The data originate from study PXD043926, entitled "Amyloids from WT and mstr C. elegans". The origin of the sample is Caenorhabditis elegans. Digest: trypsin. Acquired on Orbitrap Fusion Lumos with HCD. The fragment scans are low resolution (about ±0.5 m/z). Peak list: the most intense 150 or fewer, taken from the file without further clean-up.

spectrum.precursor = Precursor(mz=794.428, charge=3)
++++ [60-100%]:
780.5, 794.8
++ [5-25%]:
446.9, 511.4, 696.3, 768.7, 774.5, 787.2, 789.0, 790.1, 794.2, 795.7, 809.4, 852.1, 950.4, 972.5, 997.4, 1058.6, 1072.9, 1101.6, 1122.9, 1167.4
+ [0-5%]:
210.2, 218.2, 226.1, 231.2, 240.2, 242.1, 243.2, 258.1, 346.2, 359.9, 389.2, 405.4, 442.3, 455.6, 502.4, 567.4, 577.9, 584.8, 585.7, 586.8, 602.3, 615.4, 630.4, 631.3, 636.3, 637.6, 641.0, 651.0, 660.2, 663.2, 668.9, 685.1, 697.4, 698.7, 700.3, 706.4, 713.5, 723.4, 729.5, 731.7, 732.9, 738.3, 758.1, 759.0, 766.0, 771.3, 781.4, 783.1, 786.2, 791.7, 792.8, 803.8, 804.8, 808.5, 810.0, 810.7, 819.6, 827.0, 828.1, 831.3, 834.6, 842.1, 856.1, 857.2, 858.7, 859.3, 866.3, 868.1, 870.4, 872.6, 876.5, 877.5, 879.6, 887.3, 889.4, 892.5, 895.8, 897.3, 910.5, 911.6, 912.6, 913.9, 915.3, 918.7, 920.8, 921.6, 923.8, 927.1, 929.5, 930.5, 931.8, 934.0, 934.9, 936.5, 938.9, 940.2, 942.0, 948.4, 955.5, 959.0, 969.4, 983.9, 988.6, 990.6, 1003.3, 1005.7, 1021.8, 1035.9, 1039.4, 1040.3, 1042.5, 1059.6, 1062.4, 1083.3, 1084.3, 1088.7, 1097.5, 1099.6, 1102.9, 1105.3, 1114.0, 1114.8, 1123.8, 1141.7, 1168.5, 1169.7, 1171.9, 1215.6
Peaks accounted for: {"389.2": "y3+", "502.4": "y4+", "511.4": "b10-H2O++", "630.4": "y5+", "809.4": "b8+", "972.5": "y8+", "1039.4": "b10+", "1040.3": "b10+ isotope", "1101.6": "y9+", "1167.4": "b11+", "1168.5": "b11+ isotope"}
Peptide candidates:
1. HGDSVAELTEQLETLQKLK[+43.0058]AK (fair)
2. HGDSVAELTEQLETLQKLKAK[+43.0058] (speculative)
The fragments leave the site open.
Protein match: Myosin-3 (myo-3, P12844)
Position in protein: 1209-1229
Observed mass: 2380.262 Da